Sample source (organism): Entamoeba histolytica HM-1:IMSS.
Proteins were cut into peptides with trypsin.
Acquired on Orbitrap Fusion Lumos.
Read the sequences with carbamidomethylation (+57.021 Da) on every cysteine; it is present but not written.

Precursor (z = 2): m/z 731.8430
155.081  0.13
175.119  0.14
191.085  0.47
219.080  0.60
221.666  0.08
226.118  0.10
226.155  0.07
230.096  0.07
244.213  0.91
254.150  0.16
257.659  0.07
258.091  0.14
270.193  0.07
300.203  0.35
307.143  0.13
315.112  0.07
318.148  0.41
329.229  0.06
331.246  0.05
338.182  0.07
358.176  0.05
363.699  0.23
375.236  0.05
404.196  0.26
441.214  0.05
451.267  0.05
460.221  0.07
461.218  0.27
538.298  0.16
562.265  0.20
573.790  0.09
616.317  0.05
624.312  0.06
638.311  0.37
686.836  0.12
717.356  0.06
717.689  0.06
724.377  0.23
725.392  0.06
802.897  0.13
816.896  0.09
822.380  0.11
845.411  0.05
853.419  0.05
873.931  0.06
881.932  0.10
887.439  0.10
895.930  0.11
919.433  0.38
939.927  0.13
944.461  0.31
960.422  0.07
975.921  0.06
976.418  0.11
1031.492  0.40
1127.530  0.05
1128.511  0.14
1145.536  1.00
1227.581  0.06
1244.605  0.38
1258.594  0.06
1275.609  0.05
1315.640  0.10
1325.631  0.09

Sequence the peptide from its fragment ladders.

The precursor appears at m/z 731.8430 with charge 2+; its neutral mass is 1461.671 Da.

y ladder, starting at 19.018 for water plus a proton, read from the C-terminus:
y1 175.119: +156.101 = R
y2 338.182: +163.063 = Y
y3 451.267: +113.085 = L/I
y4 538.298: +87.031 = S
y5 724.377: +186.079 = W
y6 887.439: +163.062 = Y
y7 944.461: +57.022 = G
y8 1031.492: +87.031 = S
y9 1145.536: +114.044 = N
y10 1244.605: +99.069 = V
y11 1315.640: +71.035 = A
From: last y ion; to: whole peptide (MH+); difference: 147.04 = M(+15.99)

b series, read from the N-terminus, beginning at a proton (1.007):
b2 219.080: +218.073 = tentatively A + M(+15.99), or M + S, order unknown
b3 318.148: +99.068 = V

M[Oxidation]AVNSGYWSLYR matches; calculated mass 1461.671 Da. These steps cannot tell L from I.

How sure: 99%
What each peak is: b2-CH4SO+ 155.081 | y1+ 175.119 | a2+ 191.085 | b2+ 219.080 | b3-CH4SO+ 254.150 | b3+ 318.148 | y2+ 338.182 | y3+ 451.267 | y4+ 538.298 | y5+ 724.377 | y6+ 887.439 | y7+ 944.461 | y8+ 1031.492 | y9-H2O+ 1127.530 | y9-NH3+ 1128.511 | y9+ 1145.536 | y10-NH3+ 1227.581 | y10+ 1244.605 | y11+ 1315.640